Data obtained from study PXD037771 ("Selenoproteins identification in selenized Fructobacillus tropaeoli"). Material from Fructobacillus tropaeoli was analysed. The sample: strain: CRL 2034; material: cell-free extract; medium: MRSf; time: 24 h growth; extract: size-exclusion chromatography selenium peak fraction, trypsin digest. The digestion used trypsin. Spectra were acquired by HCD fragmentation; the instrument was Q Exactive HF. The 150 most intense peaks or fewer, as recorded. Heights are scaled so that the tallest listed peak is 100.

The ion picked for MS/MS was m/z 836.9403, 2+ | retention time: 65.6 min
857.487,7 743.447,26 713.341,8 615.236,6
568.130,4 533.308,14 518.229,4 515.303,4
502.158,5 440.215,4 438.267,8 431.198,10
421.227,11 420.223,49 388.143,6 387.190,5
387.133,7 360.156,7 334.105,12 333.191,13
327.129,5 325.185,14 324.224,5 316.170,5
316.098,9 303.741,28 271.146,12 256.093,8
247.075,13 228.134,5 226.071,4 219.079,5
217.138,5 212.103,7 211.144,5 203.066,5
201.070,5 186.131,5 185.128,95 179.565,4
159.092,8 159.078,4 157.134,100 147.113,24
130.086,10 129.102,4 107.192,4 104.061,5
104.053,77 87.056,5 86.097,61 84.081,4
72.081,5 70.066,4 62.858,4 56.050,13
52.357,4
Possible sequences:
* ALMDSANINPLLSWK 0.99
PTMs: none; Precursor error: +0.4 ppm; Neutral mass: 1671.866 Da; Residues the ladder does not order: A1-L2, A6-I8, P10-L11
Fragment ions: 70.066 = imm P | 84.081 = imm K-NH3 | 86.097 = imm L/I | 87.056 = imm N | 104.053 = imm M | 129.102 = y1-H2O | 130.086 = y1-NH3 | 147.113 = y1 | 157.134 = a2 | 159.078 = internal SA | 159.092 = imm W | 185.128 = b2 | 186.131 = b2 isotope | 203.066 = internal DS | 211.144 = internal PL | 212.103 = internal NP | 219.079 = internal MD-CO | 228.134 = internal NI | 247.075 = internal MD | 316.098 = internal MDS-H2O | 316.170 = b3 | 325.185 = internal INP | 333.191 = y2 | 334.105 = internal MDS | 360.156 = internal LMD | 420.223 = y3 | 421.227 = y3 isotope | 431.198 = b4 | 515.303 = y4-H2O | 518.229 = b5 | 533.308 = y4 | 743.447 = y6 | 857.487 = y7